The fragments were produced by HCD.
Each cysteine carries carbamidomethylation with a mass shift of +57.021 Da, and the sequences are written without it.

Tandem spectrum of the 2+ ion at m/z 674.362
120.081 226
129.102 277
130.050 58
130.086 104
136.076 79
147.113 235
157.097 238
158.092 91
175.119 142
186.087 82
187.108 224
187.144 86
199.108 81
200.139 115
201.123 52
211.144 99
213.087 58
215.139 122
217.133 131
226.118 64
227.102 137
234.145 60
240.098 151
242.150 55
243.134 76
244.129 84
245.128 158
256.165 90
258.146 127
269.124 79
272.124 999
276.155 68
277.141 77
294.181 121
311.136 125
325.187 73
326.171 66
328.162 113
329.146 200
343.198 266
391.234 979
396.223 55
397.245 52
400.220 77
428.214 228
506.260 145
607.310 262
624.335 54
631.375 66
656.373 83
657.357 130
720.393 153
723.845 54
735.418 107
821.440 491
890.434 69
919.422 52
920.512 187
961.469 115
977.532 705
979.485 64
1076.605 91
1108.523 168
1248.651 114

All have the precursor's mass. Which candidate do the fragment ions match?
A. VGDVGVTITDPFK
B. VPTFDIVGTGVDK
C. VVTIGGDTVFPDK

Answer A: VGDVGVTITDPFK. Tally of matched b and y ions: 14 for A, 2 for B and 3 for C.

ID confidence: secure
Interpreted peaks: 272.12 is b_3, 391.23 is y_3, 977.53 is y_9, 821.44 is y_7, 129.10 is a_2, 607.31 is y_5, 157.10 is b_2, 147.11 is y_1, 428.21 is b_5, 120.08 is immonium F, 329.15 is internal GDVG, 920.51 is y_8, 245.13 is internal PF, 720.39 is y_6, 506.26 is y_4, 217.13 is internal PF-CO, 258.15 is internal GVT, 215.14 is internal TI, 294.18 is y_2, 1248.65 is y_12, 130.09 is y_1-NH3, 1076.61 is y_10, 256.17 is internal VGV, 187.14 is internal TI-CO, 244.13 is a_3, 400.22 is a_5, 213.09 is internal DP, 201.12 is internal VT